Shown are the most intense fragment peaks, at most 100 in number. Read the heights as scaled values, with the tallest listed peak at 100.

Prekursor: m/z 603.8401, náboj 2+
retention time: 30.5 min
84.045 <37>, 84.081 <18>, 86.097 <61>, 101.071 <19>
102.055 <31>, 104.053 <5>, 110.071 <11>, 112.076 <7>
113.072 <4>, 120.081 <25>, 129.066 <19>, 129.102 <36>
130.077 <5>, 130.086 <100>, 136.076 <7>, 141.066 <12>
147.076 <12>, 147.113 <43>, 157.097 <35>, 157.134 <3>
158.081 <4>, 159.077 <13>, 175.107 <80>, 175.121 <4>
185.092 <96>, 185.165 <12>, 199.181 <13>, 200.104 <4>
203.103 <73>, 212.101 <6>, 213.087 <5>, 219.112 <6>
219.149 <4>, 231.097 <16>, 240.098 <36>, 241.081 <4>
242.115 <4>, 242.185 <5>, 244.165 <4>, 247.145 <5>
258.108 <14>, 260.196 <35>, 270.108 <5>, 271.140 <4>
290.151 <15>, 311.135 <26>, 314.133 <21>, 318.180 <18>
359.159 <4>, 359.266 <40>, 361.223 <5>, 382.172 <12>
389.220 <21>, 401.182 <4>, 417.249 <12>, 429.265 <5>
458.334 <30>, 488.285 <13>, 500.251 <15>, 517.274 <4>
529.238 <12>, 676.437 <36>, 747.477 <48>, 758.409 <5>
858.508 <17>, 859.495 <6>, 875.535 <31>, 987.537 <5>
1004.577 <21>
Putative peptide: TTEQAAFVVLK (confidence 0.99)
Chemical formula: C55H91N13O17 | Theoretical neutral mass: 1205.6656 Da | Explained intensity: 78% | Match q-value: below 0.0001 | Order not fixed by the main ion series: A6-F7
Ion assignments: y1-NH3 130.086, b2-H2O 185.092, a2 175.107, b2 203.103, immonium L/I 86.097, y7 747.477, y1 147.113, y3 359.266, immonium E-H2O 84.045, y1-H2O 129.102, y6 676.437, internal EQ-H2O 240.098, y2 260.196, y8 875.535, immonium E 102.055, y4 458.334, immonium F 120.081, internal AAFV 389.220, b3-H2O 314.133, y9 1004.577, immonium Q 101.071, immonium K-NH3 84.081, internal AFV 318.180, y8-NH3 858.508, internal TE 231.097, internal AAF 290.151, internal EQ 258.108, internal AFVV 417.249, internal AF 219.112, internal TE-H2O 213.087, internal FV 247.145, y2-H2O 242.185, internal TEQ 359.159, internal QAA 271.140, internal QA 200.104, internal FV-CO 219.149

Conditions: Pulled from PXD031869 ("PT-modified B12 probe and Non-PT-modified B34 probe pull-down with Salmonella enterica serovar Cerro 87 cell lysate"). Species sampled: Salmonella enterica subsp. enterica serovar Cerro. Protease used: trypsin. Measured on Q Exactive.